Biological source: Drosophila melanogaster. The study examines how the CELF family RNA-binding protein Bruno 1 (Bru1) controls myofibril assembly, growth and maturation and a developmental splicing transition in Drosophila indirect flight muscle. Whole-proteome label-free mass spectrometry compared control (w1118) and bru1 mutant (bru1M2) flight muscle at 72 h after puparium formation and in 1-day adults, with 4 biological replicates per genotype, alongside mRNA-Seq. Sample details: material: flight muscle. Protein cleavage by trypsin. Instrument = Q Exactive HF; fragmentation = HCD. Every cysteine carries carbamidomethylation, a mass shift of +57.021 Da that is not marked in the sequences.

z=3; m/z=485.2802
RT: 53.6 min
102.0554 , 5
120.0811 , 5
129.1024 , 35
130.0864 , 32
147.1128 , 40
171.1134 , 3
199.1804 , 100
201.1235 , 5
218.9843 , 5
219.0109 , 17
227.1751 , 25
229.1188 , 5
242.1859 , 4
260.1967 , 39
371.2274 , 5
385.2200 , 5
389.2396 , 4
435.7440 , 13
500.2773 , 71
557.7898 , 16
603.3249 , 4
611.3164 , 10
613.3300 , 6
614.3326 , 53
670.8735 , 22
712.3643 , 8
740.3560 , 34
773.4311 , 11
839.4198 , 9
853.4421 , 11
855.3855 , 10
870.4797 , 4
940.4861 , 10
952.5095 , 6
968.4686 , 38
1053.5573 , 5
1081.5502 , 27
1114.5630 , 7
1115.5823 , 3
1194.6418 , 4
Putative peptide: LLIDVREPEELK (almost certain)
Theoretical neutral mass: 1452.8188 Da; Mass error: -0.0 ppm; Cleavages seen: 7 of 11; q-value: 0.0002; Protein match: Uncharacterized protein, isoform C (BcDNA:RE30346, Q9VCD9); Residues: 58-69; Stretches of unproven order: V5-E9
Peak identities:
102.0554 , 5 "imm. E"
120.0811 , 5 "unknown"
129.1024 , 35 "y1-H2O"
130.0864 , 32 "y1-NH3"
147.1128 , 40 "y1"
171.1134 , 3 "unknown"
199.1804 , 100 "a2"
201.1235 , 5 "ID-CO internal"
218.9843 , 5 "unknown"
219.0109 , 17 "unknown"
227.1751 , 25 "b2"
229.1188 , 5 "ID internal"
242.1859 , 4 "y2-H2O"
260.1967 , 39 "y2"
371.2274 , 5 "y3-H2O"
385.2200 , 5 "VRE internal"
389.2396 , 4 "y3"
435.7440 , 13 "unknown"
500.2773 , 71 "y8++"
557.7898 , 16 "y9++"
603.3249 , 4 "unknown"
611.3164 , 10 "unknown"
613.3300 , 6 "unknown"
614.3326 , 53 "y10++"
670.8735 , 22 "y11++"
712.3643 , 8 "unknown"
740.3560 , 34 "unknown"
773.4311 , 11 "unknown"
839.4198 , 9 "unknown"
853.4421 , 11 "unknown"
855.3855 , 10 "unknown"
870.4797 , 4 "unknown"
940.4861 , 10 "unknown"
952.5095 , 6 "unknown"
968.4686 , 38 "unknown"
1053.5573 , 5 "unknown"
1081.5502 , 27 "unknown"
1114.5630 , 7 "unknown"
1115.5823 , 3 "unknown"
1194.6418 , 4 "b10"